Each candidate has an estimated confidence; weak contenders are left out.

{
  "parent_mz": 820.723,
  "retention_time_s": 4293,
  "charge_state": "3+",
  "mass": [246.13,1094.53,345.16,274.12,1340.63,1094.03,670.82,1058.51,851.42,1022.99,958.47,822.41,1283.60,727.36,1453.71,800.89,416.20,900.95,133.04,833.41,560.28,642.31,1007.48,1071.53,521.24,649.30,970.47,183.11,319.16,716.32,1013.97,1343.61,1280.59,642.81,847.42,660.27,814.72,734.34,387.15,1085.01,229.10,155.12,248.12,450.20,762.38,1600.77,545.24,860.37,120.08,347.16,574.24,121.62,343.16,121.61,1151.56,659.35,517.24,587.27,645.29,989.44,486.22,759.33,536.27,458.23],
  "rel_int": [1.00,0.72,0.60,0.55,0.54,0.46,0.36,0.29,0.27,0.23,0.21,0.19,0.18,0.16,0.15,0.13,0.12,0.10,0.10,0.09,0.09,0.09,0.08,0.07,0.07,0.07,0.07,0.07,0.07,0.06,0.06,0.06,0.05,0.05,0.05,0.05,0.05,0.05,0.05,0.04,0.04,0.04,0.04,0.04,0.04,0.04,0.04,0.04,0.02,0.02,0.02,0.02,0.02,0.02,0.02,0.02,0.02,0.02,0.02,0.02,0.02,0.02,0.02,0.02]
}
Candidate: C(cam)LAAEDVTFIGPDTHAIQAMGDK [99%]
Matched intensity: 85%; Bonds covered: 18 of 22; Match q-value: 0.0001; Source protein: Propionyl-CoA carboxylase alpha chain, mitochondrial (Pcca, P14882)
Marked peaks:
y3: 319.16
y4: 450.20
y5: 521.24
y6: 649.30
y7: 762.38
y8: 833.41
y9: 970.47
y10: 1071.53
y10²⁺: 536.27
y12: 1283.60
y13: 1340.63
y13²⁺: 670.82
y14: 1453.71
y14²⁺: 727.36
y15: 1600.77
y15²⁺: 800.89
y16²⁺: 851.42
y17²⁺: 900.95
y18²⁺: 958.47
y19²⁺: 1022.99
y20²⁺: 1058.51
y21²⁺: 1094.03
b2: 274.12
b3: 345.16
b4: 416.20
b5: 545.24
b6: 660.27
b7: 759.33
b8: 860.37
y19-H2O²⁺: 1013.97
y21-H2O²⁺: 1085.01
b9-H2O: 989.44
a1: 133.04
a2: 246.13
a5: 517.24
prec-H2O³⁺: 814.72
int. AAED: 387.15
immonium F: 120.08
y21²⁺ 13C: 1094.53

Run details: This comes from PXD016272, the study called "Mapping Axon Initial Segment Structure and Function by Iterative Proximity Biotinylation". Taxon: Rattus norvegicus. The sample: strain: Sprague-Dawley; material: primary hippocampal neurons; extract: streptavidin pull-down of biotinylated proteins. The peptides result from digestion with trypsin. Tandem mass spectra were obtained by HCD.